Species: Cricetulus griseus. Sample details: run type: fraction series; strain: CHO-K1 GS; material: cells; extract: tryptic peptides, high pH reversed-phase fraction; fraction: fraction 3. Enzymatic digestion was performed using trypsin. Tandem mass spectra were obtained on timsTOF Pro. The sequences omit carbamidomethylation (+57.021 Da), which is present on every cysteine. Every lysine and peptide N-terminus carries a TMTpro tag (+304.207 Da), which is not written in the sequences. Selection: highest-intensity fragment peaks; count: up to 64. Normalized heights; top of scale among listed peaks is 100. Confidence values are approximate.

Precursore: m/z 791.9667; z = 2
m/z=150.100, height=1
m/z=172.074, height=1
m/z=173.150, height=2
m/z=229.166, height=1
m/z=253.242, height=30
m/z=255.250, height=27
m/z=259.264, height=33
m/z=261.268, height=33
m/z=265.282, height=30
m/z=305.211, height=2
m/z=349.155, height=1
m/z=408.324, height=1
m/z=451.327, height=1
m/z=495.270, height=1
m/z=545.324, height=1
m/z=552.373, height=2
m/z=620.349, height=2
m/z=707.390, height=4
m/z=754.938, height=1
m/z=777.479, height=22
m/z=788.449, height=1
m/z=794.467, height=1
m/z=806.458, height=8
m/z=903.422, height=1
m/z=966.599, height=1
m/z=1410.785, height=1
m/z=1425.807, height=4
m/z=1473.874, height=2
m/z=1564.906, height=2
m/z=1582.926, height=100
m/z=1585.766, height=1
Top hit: VESSVPQTK
ID confidence: 0.90
PTMs: only the fixed ones; Elemental formula: C57[13C]14H121N13[15N]4O22; Calculated monoisotopic mass: 1581.9223 Da; Matched intensity: 44%; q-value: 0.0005; Order not shown by the fragments: V1-S3, P6-Q7
What each peak is:
m/z=150.100, height=1, ion=unassigned
m/z=172.074, height=1, ion=unassigned
m/z=173.150, height=2, ion=unassigned
m/z=229.166, height=1, ion=unassigned
m/z=253.242, height=30, ion=unassigned
m/z=255.250, height=27, ion=unassigned
m/z=259.264, height=33, ion=unassigned
m/z=261.268, height=33, ion=unassigned
m/z=265.282, height=30, ion=unassigned
m/z=305.211, height=2, ion=unassigned
m/z=349.155, height=1, ion=unassigned
m/z=408.324, height=1, ion=unassigned
m/z=451.327, height=1, ion=y1
m/z=495.270, height=1, ion=unassigned
m/z=545.324, height=1, ion=unassigned
m/z=552.373, height=2, ion=y2
m/z=620.349, height=2, ion=b3
m/z=707.390, height=4, ion=b4
m/z=754.938, height=1, ion=unassigned
m/z=777.479, height=22, ion=y4
m/z=788.449, height=1, ion=b5-18
m/z=794.467, height=1, ion=unassigned
m/z=806.458, height=8, ion=b5
m/z=903.422, height=1, ion=unassigned
m/z=966.599, height=1, ion=unassigned
m/z=1410.785, height=1, ion=unassigned
m/z=1425.807, height=4, ion=unassigned
m/z=1473.874, height=2, ion=unassigned
m/z=1564.906, height=2, ion=unassigned
m/z=1582.926, height=100, ion=parent
m/z=1585.766, height=1, ion=unassigned